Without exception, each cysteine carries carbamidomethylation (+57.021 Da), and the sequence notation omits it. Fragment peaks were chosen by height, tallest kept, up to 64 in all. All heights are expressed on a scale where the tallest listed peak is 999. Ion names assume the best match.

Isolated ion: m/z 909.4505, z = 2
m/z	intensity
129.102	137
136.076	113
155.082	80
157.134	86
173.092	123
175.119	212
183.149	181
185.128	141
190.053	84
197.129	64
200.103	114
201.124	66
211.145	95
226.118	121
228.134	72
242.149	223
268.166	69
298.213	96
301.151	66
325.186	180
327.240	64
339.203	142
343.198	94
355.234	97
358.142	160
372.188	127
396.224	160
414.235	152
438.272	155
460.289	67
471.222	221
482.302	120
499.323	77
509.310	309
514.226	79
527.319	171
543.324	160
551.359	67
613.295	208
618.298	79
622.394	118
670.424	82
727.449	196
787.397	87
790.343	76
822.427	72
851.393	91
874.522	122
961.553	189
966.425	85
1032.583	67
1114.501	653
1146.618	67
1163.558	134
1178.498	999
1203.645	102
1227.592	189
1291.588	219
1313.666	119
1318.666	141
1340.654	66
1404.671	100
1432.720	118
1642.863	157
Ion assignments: y1 +R 175.119, y7 851.393, y8 +D 966.425, y10 +PD 1178.498, y11 +L 1291.588, y12 +L 1404.671, b2 +AT 173.092, b4 +LG 343.198, b5 +A 414.235, b6 +L 527.319, y7-CH4SO 787.397, y10-CH4SO 1114.501, y11-CH4SO 1227.592, b2-H2O 155.082, b3-H2O 268.166, b4-H2O 325.186, b5-H2O 396.224, b6-H2O 509.310, b7-H2O 622.394, a6 499.323, internal LGA 242.149, internal ALL 298.213, internal LGAL 355.234
Candidates:
- ATLGALLPDDLAESM(ox)ER (prob. 99%)
PTMs: oxidation on M15
Chemical formula: C76H128N20O29S
Error: -0.7 ppm
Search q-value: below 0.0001
Residues whose order the peaks leave open: A1-T2, L3-G4, P8-D9, L11-E16

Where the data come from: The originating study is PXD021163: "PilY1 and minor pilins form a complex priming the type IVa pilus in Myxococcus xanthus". Material from Myxococcus xanthus DK 1622 was analysed. Recorded for this sample: strain: DK1622 derivative. The proteins were cleaved with trypsin. The peptides were measured on Q Exactive.